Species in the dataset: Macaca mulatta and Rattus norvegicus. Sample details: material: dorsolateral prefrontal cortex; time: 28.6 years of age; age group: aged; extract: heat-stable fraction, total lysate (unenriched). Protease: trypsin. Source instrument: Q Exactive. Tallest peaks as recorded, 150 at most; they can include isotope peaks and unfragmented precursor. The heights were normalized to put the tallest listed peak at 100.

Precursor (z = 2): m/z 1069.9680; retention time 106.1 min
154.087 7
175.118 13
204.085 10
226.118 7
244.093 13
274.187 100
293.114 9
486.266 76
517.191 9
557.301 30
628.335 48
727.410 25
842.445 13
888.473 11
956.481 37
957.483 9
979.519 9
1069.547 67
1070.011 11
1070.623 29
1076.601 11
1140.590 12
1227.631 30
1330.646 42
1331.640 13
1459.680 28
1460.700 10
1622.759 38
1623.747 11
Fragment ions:
ion	m/z
y1 +R	175.118
y2 +V	274.187
y4 +PD	486.266
y5 +A	557.301
y6 +A	628.335
y7 +V	727.410
y8 +D	842.445
y9 +N	956.481
y11 +AL	1140.590
y12 +S	1227.631
y13 +C	1330.646
y14 +E	1459.680
y15 +Y	1622.759
b2 +DQ	244.093
b5 +SGE	517.191
int. EY	293.114
y9 13C	957.483
y13 13C	1331.640
Candidates, best first: {"DQSGEYECSALNDVAAPDVR": "99%"}
Modified residues: none
Elemental formula: C87H135N25O36S
Theoretical neutral mass: 2137.9222 Da
Explained intensity: 75%
Bond coverage: 14 of 19
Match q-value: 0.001
Order not fixed by the main ion series: D1-Q2, S3-E5, A10-L11, P17-D18